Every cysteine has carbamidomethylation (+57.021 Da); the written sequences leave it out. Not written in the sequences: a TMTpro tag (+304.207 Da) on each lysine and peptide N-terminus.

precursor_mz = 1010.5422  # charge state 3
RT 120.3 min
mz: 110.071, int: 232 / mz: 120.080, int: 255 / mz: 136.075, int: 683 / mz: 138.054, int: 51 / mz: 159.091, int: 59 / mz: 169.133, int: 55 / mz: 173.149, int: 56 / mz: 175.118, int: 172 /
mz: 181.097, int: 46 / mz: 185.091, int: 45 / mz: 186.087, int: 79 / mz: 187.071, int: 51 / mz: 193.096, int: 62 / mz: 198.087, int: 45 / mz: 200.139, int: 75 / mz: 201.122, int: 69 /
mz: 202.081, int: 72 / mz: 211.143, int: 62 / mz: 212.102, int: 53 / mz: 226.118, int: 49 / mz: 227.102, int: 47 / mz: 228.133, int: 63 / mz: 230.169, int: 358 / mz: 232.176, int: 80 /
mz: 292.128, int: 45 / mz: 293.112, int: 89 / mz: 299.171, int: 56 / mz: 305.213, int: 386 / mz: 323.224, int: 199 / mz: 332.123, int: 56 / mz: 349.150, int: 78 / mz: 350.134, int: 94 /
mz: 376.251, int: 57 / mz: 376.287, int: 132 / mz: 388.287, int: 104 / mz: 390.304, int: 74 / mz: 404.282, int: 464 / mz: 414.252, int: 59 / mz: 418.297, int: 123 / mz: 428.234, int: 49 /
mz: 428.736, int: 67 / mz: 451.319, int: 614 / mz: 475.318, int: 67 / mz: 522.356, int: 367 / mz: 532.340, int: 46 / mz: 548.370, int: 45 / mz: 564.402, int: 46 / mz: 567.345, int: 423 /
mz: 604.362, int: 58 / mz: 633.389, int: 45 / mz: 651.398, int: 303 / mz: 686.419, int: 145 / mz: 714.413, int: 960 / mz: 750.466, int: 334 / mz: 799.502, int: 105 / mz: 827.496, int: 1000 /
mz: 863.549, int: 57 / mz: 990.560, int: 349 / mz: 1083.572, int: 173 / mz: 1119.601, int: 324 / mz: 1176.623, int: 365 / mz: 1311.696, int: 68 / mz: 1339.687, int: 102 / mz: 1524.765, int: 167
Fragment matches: {"y1": 451.319, "y2": 522.356, "y3": 651.398, "y4": 750.466, "y5": 863.549, "b1": 404.282, "b2": 567.345, "b3": 714.413, "b4": 827.496, "b5": 990.560, "b6": 1119.601, "b7": 1176.623, "b8": 1339.687, "b10": 1524.765, "y3-H2O": 633.389, "a1": 376.287, "a3": 686.419, "a4": 799.502, "a8": 1311.696, "internal QG": 186.087, "internal EG": 187.071, "internal NI-CO": 200.139, "internal SN": 202.081, "internal NI": 228.133, "internal YQ": 292.128, "internal YE": 293.112, "internal QGL": 299.171, "internal YEG-H2O": 332.123, "internal GYQ": 349.150, "internal YEG": 350.134, "imm F": 120.080, "imm Y": 136.075, "intact tag": 305.213}
Sequence: VYFIYEGYQGLVDGGSNIVEAK (99%)
Mods: only the fixed ones | Chemical formula: C128[13C]14H215N27[15N]4O41 | Mass error: +0.2 ppm | Explained intensity: 76% | Species: Mus musculus

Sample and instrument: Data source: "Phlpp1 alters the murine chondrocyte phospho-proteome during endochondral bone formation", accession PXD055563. The sample was taken from Mus musculus. Sample details: material: chondrocytes; extract: total protein (unenriched); fraction: 12. The proteins had been digested by trypsin. The measurements were made on Orbitrap Fusion Lumos.